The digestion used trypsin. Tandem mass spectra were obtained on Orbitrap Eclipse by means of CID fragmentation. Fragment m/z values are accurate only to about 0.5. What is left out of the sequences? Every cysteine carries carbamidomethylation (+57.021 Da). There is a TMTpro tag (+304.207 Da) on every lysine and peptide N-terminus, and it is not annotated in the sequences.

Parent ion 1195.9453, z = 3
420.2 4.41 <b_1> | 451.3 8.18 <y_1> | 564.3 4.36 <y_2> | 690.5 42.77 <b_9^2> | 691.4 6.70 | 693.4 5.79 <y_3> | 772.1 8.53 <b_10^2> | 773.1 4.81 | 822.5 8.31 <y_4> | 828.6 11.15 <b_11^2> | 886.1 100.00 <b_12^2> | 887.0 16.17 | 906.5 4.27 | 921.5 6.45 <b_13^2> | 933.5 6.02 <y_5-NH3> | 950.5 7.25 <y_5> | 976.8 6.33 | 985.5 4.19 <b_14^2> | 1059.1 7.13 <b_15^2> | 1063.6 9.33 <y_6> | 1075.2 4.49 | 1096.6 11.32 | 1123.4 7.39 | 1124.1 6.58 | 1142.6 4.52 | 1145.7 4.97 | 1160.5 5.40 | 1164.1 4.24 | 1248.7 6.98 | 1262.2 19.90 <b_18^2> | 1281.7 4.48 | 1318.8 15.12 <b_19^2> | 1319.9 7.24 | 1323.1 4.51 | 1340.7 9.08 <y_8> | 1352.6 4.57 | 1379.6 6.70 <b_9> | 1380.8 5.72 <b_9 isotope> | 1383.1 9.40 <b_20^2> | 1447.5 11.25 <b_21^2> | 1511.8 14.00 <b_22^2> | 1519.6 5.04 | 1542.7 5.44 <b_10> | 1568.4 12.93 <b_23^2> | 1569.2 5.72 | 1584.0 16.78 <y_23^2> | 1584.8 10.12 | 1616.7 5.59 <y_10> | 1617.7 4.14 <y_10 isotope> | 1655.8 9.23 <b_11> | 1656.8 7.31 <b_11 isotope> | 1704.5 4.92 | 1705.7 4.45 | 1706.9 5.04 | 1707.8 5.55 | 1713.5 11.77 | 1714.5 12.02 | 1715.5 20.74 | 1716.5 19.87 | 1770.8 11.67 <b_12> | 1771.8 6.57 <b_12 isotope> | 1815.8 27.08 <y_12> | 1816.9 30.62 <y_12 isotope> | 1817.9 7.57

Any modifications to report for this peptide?
None to report.

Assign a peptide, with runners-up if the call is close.
1. DESYRPIVDYIDAQFENYLQEELK	0.99

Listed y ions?
y1, y2, y3, y4, y5, y6, y8, y10, y12 and y23.

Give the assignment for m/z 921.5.
The peak at m/z 921.5 comes from b_13^2, that is, the first 13 residues (DESYRPIVDYIDA), charge 2+.

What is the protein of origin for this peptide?
Septin-8 (SEPTIN8, Q92599), residues 114 to 137.

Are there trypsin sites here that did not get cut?
There are none.